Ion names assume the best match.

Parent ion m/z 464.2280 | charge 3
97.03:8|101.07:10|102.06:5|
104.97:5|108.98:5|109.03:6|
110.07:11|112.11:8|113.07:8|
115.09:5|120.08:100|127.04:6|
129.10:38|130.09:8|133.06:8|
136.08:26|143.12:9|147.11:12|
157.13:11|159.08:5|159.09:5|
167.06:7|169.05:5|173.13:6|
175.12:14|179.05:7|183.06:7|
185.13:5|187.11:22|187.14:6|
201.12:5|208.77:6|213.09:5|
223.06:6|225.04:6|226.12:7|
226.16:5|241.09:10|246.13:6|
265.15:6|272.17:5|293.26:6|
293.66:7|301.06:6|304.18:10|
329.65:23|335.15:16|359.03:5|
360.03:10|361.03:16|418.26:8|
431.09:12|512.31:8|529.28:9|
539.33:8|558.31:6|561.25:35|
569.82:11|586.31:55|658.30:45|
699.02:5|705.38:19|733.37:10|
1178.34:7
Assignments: 175.12 = y_1, 335.15 = y_2, 561.25 = y_4, 658.30 = y_5, 329.65 = y_5++, 304.18 = b_2, 529.28 = b_4, 265.15 = b_4++, 586.31 = b_5, 293.66 = b_5++, 733.37 = b_6, 558.31 = a_5, 705.38 = a_6, 226.12 = int PQ, 101.07 = imm Q, 102.06 = imm E, 120.08 = imm F
Possible peptides:
1. RFPQGFPPEC[Carbamidomethyl]R (0.99)
Calculated monoisotopic mass: 1389.6612 Da | Precursor error: +0.7 ppm | Matched intensity: 48% | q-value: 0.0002 | Precursor neutral mass: 1389.662 Da | Order not fixed by the main ion series: R1-F2, P3-Q4, P8-E9

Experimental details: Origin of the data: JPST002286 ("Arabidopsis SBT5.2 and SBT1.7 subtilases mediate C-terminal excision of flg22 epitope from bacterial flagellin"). Conditions of this sample: organism: Arabidopsis thaliana; strain: Columbia; material: submerged culture medium; genotype: wild type; medium: B5 liquid medium with 1% sucrose; extract: Lys-C/trypsin digest. The enzyme used for digestion was trypsin. Fragmentation: HCD; instrument: Q Exactive.